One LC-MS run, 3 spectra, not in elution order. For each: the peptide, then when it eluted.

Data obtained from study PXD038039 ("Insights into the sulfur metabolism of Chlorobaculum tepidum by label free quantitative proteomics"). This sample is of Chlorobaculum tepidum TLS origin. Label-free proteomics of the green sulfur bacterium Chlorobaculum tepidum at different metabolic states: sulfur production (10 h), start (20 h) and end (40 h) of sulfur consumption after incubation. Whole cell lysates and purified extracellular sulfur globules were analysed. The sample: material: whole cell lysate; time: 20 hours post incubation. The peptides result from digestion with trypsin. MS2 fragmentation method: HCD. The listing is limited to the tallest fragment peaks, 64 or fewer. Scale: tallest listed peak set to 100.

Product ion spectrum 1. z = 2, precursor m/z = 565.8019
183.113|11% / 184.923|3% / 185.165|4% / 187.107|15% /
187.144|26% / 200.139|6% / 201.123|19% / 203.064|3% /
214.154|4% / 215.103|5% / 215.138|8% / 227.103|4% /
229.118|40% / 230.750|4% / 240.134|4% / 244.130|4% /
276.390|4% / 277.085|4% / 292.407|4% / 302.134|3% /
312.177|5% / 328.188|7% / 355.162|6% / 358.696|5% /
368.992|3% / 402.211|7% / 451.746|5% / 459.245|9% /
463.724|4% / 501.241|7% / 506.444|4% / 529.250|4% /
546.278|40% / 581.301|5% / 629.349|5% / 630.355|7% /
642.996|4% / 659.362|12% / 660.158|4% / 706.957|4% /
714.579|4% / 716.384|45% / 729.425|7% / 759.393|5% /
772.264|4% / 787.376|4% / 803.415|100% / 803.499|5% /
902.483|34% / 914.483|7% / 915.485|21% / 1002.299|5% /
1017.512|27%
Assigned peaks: 187.107 [VS internal]; 201.123 [a2]; 215.103 [DV internal]; 229.118 [b2]; 244.130 [VSG internal]; 302.134 [DVS internal]; 312.177 [y2]; 328.188 [b3]; 358.696 [y6 2+]; 402.211 [y7 2+]; 451.746 [y8 2+]; 459.245 [y3]; 529.250 [y4-NH3]; 546.278 [y4]; 659.362 [y5]; 716.384 [y6]; 803.415 [y7]; 902.483 [y8]; 1017.512 [y9]
Putative peptide: LDVSGISFHR (very high)
Eluted at 100.7 min

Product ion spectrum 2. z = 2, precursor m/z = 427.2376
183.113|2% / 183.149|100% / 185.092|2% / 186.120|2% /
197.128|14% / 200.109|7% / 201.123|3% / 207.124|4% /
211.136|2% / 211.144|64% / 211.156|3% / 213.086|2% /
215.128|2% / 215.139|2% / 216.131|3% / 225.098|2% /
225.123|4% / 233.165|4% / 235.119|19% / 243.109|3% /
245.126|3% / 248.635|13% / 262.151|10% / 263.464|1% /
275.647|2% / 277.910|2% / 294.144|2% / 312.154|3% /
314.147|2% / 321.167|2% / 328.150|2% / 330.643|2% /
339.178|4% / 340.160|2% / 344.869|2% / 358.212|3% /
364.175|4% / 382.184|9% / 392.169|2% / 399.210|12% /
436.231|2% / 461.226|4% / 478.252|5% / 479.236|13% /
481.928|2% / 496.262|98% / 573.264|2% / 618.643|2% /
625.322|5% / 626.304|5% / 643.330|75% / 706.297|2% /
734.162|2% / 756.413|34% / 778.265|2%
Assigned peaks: 183.149 [a2]; 207.124 [PH-CO internal]; 211.144 [b2]; 225.098 [HS internal]; 235.119 [PH internal]; 245.126 [y2-NH3]; 248.635 [y4 2+]; 262.151 [y2]; 358.212 [b3]; 382.184 [y3-NH3]; 399.210 [y3]; 478.252 [y4-H2O]; 479.236 [y4-NH3]; 496.262 [y4]; 625.322 [y5-H2O]; 626.304 [y5-NH3]; 643.330 [y5]; 756.413 [y6]
Putative peptide: PLFPHSR (very high)
Eluted at 162.5 min

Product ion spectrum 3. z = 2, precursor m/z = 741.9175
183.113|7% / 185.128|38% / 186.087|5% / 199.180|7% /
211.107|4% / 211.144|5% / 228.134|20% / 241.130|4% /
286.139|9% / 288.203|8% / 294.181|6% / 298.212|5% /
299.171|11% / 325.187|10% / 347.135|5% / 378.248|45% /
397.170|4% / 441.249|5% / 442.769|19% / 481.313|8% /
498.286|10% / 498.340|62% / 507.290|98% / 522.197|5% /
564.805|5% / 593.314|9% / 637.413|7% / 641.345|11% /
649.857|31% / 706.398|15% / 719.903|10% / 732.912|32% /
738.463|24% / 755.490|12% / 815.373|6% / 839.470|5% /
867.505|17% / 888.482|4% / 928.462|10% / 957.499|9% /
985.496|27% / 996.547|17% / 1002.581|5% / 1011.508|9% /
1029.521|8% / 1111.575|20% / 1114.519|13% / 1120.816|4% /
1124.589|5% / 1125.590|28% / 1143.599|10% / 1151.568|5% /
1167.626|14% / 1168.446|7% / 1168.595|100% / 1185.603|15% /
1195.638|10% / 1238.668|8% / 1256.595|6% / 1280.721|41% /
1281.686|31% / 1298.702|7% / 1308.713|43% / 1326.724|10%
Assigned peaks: 185.128 [b2]; 211.144 [PL internal]; 286.139 [IGD internal]; 288.203 [y2]; 298.212 [b3]; 378.248 [y6 2+]; 442.769 [y7 2+]; 481.313 [y4-NH3]; 498.286 [y8-H2O 2+]; 498.340 [y4]; 507.290 [y8 2+]; 564.805 [y9 2+]; 593.314 [y10 2+]; 637.413 [y5-NH3]; 641.345 [y11-NH3 2+]; 649.857 [y11 2+]; 706.398 [y12 2+]; 732.912 [precursor-H2O 2+]; 738.463 [y6-NH3]; 755.490 [y6]; 867.505 [y7-NH3]; 957.499 [a9]; 985.496 [b9]; 996.547 [y8-NH3]; 1111.575 [y9-NH3]; 1168.595 [y10-NH3]; 1195.638 [b11]; 1280.721 [a12]; 1281.686 [y11-NH3]; 1298.702 [y11]; 1308.713 [b12]
Putative peptide: ALIGDEETRPLIR (very high)
Eluted at 136.9 min